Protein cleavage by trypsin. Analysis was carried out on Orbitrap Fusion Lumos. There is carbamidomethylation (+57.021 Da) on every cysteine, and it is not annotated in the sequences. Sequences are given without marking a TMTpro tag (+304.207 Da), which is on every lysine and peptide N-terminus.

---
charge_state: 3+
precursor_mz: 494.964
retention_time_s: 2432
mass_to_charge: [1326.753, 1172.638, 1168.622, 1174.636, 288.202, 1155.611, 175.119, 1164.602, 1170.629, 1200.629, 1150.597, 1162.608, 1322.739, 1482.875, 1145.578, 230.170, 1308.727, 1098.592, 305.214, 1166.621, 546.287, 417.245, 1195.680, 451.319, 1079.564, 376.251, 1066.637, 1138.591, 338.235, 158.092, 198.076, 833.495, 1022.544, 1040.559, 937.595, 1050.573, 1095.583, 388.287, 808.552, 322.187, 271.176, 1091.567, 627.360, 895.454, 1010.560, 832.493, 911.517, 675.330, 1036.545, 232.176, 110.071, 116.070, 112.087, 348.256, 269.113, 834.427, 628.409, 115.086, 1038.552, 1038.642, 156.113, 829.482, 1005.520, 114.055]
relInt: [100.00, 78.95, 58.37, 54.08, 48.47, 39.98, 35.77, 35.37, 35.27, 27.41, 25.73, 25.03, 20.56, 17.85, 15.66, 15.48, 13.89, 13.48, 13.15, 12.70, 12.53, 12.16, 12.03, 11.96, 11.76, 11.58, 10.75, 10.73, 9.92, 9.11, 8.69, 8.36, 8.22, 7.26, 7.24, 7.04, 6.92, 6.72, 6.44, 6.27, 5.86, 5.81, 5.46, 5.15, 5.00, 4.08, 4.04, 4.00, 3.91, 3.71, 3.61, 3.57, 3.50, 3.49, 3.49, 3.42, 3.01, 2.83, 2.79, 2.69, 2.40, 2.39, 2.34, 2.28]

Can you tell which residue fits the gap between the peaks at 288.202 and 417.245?
The residue matching the gap of 129.043 is glutamate (E), residue mass 129.043.

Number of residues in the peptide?
7 residues long.

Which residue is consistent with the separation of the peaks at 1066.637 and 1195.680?
Observed difference: 129.043. Matching residue: glutamate (E). Residue mass: 129.043.

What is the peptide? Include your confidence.
AKEEELR (prob. 99%)

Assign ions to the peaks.
mz,ion
112.087,imm R-17
158.092,y1-17
175.119,y1
271.176,y2-17
288.202,y2
305.214,intact tag
348.256,a1
376.251,b1
417.245,y3
546.287,y4
675.330,y5
808.552,b2
937.595,b3
1038.642,a4
1066.637,b4
1195.680,b5
1482.875,prec

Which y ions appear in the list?
y1, y2, y3, y4 and y5.

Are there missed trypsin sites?
Missed cleavages: 1; C-terminal to K2.